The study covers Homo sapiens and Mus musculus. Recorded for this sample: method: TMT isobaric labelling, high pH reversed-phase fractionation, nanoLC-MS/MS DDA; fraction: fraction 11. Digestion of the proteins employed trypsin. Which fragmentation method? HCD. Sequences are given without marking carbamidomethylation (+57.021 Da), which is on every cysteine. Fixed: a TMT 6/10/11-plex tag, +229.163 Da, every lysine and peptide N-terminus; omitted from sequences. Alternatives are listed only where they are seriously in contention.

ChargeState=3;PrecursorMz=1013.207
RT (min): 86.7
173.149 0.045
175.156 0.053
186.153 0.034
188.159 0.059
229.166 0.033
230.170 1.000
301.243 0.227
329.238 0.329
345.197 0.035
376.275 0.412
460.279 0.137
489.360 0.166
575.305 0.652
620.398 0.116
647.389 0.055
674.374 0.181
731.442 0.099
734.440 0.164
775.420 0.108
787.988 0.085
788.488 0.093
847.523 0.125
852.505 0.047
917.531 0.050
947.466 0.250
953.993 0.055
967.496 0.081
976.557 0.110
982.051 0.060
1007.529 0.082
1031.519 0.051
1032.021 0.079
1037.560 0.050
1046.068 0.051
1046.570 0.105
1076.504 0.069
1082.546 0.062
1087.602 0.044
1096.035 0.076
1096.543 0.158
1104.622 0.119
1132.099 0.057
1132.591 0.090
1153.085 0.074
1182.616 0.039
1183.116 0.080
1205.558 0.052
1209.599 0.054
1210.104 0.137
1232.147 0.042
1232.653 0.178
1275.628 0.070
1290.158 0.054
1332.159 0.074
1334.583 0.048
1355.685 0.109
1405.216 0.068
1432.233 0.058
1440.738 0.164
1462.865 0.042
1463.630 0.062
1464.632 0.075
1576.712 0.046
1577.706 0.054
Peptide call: VMDVTGDEEEEIKQEINMLK (prob. 0.99)
PTMs: only the fixed ones
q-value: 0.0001
Order not shown by the fragments: G6-D7
Labelled peaks: {"230.170": "whole tag", "301.243": "a1+", "329.238": "b1+", "376.275": "y1+", "460.279": "b2+", "489.360": "y2+", "575.305": "b3+", "620.398": "y3+", "674.374": "b4+", "731.442": "y8++", "734.440": "y4+", "775.420": "b5+", "787.988": "y9++", "788.488": "y9++ M+1", "847.523": "y5+", "852.505": "y10++", "947.466": "b7+", "967.496": "b13++", "976.557": "y6+", "1007.529": "parent-NH3+++", "1031.519": "b14++", "1032.021": "b14++ M+1", "1037.560": "y13-NH3++", "1046.068": "y13++", "1046.570": "y13++ M+1", "1076.504": "b8+", "1087.602": "y7-NH3+", "1096.035": "b15++", "1096.543": "b15++ M+1", "1104.622": "y7+", "1132.099": "y15++", "1132.591": "y15++ M+1", "1182.616": "y16++", "1183.116": "y16++ M+1", "1205.558": "b9+", "1209.599": "b17++", "1210.104": "b17++ M+1", "1232.147": "y17++", "1334.583": "b10+", "1463.630": "b11+", "1464.632": "b11+ M+1", "1576.712": "b12+", "1577.706": "b12+ M+1"}